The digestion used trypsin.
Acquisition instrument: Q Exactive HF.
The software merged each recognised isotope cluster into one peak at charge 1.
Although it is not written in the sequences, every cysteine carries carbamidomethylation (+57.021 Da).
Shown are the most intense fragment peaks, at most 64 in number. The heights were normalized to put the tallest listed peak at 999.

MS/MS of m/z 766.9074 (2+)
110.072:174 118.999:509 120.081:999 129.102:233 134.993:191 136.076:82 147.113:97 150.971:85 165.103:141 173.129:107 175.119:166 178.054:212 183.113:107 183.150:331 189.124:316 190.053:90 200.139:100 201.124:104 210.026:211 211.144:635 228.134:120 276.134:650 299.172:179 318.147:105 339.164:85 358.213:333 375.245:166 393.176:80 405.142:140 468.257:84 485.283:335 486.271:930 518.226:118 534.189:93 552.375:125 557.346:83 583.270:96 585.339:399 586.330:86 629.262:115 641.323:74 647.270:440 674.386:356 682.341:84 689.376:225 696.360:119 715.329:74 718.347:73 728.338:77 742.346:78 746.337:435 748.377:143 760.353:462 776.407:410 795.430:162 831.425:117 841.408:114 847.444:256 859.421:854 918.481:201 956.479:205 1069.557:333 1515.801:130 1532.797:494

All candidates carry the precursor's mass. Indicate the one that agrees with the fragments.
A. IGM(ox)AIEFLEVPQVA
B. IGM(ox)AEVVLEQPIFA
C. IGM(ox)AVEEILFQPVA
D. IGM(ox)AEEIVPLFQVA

Select D (IGM(ox)AEEIVPLFQVA). Matched b and y ions: 2 for A, 2 for B, 5 for C and 9 for D.

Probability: 99%
Fragment ions: 120.081 = imm F; 189.124 = y2; 299.172 = y3-H2O; 318.147 = b3; 358.213 = PLF internal; 405.142 = GM(ox)AE internal; 486.271 = PLFQ internal; 518.226 = b5; 583.270 = b6-CH4SO; 585.339 = PLFQV internal; 629.262 = b6-H2O; 647.270 = b6; 674.386 = y6; 696.360 = b7-CH4SO; 742.346 = b7-H2O; 760.353 = b7; 831.425 = a8; 841.408 = b8-H2O; 859.421 = b8; 956.479 = b9; 1069.557 = b10; 1532.797 = precursor